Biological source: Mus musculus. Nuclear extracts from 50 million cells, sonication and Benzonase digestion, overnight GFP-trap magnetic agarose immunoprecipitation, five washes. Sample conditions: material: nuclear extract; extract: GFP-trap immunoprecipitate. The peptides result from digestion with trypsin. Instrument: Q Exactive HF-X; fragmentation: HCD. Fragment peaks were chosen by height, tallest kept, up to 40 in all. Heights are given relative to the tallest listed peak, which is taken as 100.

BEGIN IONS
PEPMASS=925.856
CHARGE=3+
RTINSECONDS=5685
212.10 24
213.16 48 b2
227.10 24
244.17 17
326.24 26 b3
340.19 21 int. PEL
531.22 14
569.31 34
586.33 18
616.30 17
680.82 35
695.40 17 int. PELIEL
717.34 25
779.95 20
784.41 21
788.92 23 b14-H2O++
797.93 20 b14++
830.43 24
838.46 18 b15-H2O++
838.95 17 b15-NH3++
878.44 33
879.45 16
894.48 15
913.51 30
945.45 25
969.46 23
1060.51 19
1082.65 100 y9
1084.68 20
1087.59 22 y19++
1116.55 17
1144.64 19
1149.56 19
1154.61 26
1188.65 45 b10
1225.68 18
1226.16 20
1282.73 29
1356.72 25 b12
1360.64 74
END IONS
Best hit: VLLYLMSPRDPAHTVPELIELLQK
Reliability: 0.90
Other possibilities: none close
Intensity explained: 36%
Bond coverage: 7 of 23
Protein's organism: Mus musculus
Observed mass: 2774.546 Da